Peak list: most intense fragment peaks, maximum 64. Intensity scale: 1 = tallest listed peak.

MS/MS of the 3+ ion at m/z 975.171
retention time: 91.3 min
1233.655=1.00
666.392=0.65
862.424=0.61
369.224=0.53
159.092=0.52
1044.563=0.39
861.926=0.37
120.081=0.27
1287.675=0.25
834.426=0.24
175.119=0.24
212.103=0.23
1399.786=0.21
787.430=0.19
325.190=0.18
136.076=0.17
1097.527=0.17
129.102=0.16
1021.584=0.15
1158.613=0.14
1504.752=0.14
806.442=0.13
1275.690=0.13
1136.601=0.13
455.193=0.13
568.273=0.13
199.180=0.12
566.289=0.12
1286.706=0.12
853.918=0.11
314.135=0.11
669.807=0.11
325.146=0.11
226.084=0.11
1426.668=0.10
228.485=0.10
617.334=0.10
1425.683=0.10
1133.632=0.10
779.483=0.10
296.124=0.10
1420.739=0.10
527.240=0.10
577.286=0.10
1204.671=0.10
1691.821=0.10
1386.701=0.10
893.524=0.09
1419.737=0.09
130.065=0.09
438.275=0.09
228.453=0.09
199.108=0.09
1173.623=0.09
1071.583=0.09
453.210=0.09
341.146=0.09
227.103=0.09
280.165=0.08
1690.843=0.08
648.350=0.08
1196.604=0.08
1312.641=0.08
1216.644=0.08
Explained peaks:
175.119 y1 +R
369.224 y3 +PP
666.392 y6 +PSL
779.483 y7 +L
893.524 y8 +N
1021.584 y9 +Q
1136.601 y10 +D
1233.655 y11 +P
617.334 y11++
1419.737 y12 +W
648.350 b7
834.426 b8 +W
1044.563 b10 +PI
1504.752 b14
1690.843 b15 +W
325.190 y6-NH3++
1216.644 y11-NH3
199.108 int PE-CO
227.103 int PE
296.124 int PES-H2O
314.135 int PES
341.146 int PDQ
568.273 int PDQNL
577.286 int PVGHW
120.081 F immonium
159.092 W immonium
1420.739 y12 M+1
Peptide: TGVPVGHWPIPESFWPDQNLPSLPPR, 90%
Modifications: none; Molecular formula: C138H199N35O36; Matched intensity: 53%; Bonds covered: 12 of 25; From protein: Integrator complex subunit 6-like (INTS6L, Q5JSJ4); Location: 280-305; Measured neutral mass: 2922.491 Da; Order not fixed by the main ion series: T1-H7, P9-I10, P11-F14, P21-L23

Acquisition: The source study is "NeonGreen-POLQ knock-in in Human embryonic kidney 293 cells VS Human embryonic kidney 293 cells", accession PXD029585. The biological source of the sample is Homo sapiens. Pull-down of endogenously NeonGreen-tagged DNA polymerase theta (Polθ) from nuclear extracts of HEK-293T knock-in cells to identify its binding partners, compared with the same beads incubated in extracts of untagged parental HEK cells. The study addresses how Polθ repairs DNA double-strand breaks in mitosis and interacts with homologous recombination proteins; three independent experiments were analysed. Sample conditions: strain: HEK-293T; material: nuclear extract; extract: mNeonGreen-Trap immunoprecipitation. Proteins were digested with trypsin. Acquired on Orbitrap Exploris 480 with HCD.